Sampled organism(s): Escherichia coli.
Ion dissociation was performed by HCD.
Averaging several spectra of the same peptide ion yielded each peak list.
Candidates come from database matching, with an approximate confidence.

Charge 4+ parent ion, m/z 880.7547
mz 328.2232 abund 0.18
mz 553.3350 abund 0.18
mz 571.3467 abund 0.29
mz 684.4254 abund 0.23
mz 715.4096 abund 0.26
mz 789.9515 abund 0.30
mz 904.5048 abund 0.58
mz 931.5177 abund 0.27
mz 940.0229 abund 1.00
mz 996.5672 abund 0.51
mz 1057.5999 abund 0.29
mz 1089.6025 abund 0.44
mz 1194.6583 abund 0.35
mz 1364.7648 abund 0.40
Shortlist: {"TLISGVIIMSITLWIATQTIGLHTQLAANAGALK": "90%"}
PTMs: none
Monoisotopic mass: 3518.9898 Da
Cleavages seen: 12 of 33
Taxon: Escherichia coli
Peak assignments: 328.2232: b3 | 553.3350: b6-H2O | 571.3467: b6 | 684.4254: b7 | 715.4096: y8 | 789.9515: y16 2+ | 904.5048: y18 2+ | 931.5177: y19-NH3 2+ | 940.0229: y19 2+ | 996.5672: y20 2+ | 1057.5999: y11 | 1089.6025: y21 2+ | 1194.6583: y12 | 1364.7648: y14